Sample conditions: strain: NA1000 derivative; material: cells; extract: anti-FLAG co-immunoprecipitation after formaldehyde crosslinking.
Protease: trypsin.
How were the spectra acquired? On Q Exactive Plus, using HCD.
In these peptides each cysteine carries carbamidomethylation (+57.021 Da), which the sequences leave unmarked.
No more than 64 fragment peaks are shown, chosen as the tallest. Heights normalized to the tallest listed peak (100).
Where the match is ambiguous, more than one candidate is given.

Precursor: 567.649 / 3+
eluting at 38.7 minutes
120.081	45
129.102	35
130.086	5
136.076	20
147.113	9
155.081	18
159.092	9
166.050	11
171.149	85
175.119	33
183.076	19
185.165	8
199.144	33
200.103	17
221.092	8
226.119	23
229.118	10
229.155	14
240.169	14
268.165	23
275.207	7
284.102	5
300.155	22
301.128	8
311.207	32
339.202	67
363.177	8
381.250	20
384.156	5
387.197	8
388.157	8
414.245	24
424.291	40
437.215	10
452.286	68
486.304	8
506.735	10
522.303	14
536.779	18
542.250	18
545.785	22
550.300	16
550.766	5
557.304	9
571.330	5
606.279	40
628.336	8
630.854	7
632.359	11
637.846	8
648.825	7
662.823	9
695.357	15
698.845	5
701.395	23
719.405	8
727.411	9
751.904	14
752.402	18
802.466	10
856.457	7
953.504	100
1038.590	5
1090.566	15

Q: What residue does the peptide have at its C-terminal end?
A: R = arginine.

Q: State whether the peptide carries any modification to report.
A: No, none to report.

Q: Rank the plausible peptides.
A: VVIDAIHPEVAVAPDR
Chance of being right: 99%

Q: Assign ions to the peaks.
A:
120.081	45 n/a
129.102	35 n/a
130.086	5 n/a
136.076	20 n/a
147.113	9 n/a
155.081	18 n/a
159.092	9 n/a
166.050	11 n/a
171.149	85 a2
175.119	33 y1
183.076	19 n/a
185.165	8 n/a
199.144	33 b2
200.103	17 n/a
221.092	8 n/a
226.119	23 n/a
229.118	10 n/a
229.155	14 n/a
240.169	14 n/a
268.165	23 internal VAP
275.207	7 n/a
284.102	5 n/a
300.155	22 internal IDA
301.128	8 n/a
311.207	32 n/a
339.202	67 internal AVAP
363.177	8 n/a
381.250	20 n/a
384.156	5 n/a
387.197	8 y3
388.157	8 n/a
414.245	24 b8-18^2+
424.291	40 n/a
437.215	10 internal DAIH
452.286	68 n/a
486.304	8 n/a
506.735	10 n/a
522.303	14 n/a
536.779	18 y10-18^2+
542.250	18 n/a
545.785	22 y10^2+
550.300	16 n/a
550.766	5 n/a
557.304	9 y5
571.330	5 n/a
606.279	40 n/a
628.336	8 y6
630.854	7 n/a
632.359	11 n/a
637.846	8 y12^2+
648.825	7 n/a
662.823	9 n/a
695.357	15 y13^2+
698.845	5 n/a
701.395	23 n/a
719.405	8 n/a
727.411	9 y7
751.904	14 y14^2+
752.402	18 y14^2+ isotope
802.466	10 n/a
856.457	7 y8
953.504	100 y9
1038.590	5 n/a
1090.566	15 y10

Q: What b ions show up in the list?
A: b2.

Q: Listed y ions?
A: y1, y3, y5, y6, y7, y8, y9, y10, y12, y13 and y14.

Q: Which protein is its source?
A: TolB protein (CCNA_00115, A0A0H3C2S9), residues 361 to 376.

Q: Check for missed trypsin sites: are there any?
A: Count: 0.